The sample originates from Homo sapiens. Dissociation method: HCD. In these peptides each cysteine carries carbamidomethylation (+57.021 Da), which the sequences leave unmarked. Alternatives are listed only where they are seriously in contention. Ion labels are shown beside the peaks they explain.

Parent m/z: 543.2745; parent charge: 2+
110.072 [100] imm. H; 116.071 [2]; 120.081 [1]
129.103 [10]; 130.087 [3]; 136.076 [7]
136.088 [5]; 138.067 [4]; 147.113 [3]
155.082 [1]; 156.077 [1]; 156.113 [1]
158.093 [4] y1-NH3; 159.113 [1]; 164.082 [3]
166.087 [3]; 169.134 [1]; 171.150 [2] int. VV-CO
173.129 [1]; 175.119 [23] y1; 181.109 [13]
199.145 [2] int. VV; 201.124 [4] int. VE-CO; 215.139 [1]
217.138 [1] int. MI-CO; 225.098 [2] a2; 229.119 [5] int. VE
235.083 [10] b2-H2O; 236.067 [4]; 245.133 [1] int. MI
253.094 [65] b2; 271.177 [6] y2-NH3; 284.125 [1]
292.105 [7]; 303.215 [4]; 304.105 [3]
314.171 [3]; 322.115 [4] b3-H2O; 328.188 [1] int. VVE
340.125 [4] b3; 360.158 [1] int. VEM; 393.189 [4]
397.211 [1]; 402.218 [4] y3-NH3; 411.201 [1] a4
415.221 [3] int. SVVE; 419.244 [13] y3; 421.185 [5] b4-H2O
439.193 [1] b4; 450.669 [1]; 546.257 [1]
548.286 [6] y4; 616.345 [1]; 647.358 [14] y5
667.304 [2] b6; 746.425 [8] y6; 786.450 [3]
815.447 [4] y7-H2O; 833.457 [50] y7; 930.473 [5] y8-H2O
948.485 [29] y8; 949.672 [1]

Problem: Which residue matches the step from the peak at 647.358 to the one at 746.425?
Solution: The separation is 99.067, consistent with valine (V) at residue mass 99.068.

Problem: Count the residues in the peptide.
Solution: Residues: 9.

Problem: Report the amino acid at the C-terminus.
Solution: Arginine [R].

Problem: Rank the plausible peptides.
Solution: HDSVVEMIR - confident, 99%

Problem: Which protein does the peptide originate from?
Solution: Na(+)/H(+) exchange regulatory cofactor NHE-RF3 (PDZK1, Q5T2W1), residues 301 to 309 (not unique: other genes encoding it, 1).

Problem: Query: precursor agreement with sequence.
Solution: The expected m/z is 543.2740, making the error +0.8 ppm.

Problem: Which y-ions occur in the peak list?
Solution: y1, y3, y4, y5, y6, y7 and y8.

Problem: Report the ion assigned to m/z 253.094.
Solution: That peak, m/z 253.094, is b2: the first 2 residues (HD), charge 1+.